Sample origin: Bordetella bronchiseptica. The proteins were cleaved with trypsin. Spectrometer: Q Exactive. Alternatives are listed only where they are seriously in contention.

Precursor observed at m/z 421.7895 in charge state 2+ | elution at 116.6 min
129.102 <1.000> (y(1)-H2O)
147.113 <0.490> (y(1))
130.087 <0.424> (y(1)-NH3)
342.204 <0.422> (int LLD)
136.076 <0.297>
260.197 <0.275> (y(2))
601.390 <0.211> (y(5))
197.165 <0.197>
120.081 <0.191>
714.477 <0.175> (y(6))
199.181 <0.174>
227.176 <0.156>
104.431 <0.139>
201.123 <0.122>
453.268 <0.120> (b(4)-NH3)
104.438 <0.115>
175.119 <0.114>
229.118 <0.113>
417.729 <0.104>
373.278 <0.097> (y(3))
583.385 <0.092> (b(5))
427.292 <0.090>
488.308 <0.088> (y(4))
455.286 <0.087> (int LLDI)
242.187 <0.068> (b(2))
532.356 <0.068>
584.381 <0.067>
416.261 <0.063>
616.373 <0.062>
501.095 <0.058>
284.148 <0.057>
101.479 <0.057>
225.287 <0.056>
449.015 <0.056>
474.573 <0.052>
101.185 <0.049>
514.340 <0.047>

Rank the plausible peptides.
KLLDILK
Match confidence: 99%